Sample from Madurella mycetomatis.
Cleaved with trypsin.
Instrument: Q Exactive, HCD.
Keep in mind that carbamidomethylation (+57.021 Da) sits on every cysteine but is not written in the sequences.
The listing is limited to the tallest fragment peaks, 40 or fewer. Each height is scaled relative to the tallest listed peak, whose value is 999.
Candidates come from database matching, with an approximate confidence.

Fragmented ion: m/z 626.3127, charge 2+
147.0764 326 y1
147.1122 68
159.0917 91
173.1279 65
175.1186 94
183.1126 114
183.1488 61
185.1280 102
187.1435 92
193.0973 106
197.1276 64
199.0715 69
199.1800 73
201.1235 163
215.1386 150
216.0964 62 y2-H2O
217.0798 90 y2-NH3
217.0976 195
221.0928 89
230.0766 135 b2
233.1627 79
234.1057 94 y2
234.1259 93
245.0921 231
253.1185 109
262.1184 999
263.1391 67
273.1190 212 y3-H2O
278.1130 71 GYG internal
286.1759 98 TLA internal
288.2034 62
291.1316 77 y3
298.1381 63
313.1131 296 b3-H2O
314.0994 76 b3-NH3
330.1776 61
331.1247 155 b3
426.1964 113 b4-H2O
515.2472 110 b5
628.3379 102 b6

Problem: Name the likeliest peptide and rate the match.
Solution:
1) NDTLALIGYGSQ (0.99)

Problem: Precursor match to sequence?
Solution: The expected m/z is 626.3144, making the error -2.7 ppm.

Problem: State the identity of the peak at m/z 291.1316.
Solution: Peak at m/z 291.1316, assigned y3: the last 3 residues (GSQ), charge 1+.